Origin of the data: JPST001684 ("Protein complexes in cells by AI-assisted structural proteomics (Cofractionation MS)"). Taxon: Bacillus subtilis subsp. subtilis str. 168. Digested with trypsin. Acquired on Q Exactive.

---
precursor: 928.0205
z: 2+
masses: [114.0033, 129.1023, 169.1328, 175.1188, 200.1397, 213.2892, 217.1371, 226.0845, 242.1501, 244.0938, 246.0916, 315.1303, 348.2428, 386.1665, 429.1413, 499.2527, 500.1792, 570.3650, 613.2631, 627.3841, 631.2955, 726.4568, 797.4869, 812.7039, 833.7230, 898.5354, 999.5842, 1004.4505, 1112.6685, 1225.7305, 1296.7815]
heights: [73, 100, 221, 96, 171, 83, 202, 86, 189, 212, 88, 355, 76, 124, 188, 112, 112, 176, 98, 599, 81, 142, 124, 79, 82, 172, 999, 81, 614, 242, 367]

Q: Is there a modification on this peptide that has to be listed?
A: No, nothing to report.

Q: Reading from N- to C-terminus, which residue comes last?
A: That is lysine (K).

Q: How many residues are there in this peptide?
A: A total of 18 residues.

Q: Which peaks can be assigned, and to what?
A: 570.3650 [y5] | 627.3841 [y6] | 726.4568 [y7] | 797.4869 [y8] | 898.5354 [y9] | 999.5842 [y10] | 1112.6685 [y11] | 1296.7815 [y13] | 129.1023 [y1-H2O] | 613.2631 [b6-NH3] | 217.1371 [a2] | 226.0845 [internal-NE-H2O] | 244.0938 [internal-NE] | 246.0916 [internal-MN] | 315.1303 [internal-NEA] | 386.1665 [internal-NEAA]

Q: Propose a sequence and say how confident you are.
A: LMNEAALITTAVGPNVLK
P(correct): 99%

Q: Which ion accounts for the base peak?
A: At m/z 999.5842 the ion is y10, which denotes the last 10 residues (TTAVGPNVLK), charge 1+.

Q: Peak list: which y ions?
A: y5, y6, y7, y8, y9, y10, y11 and y13.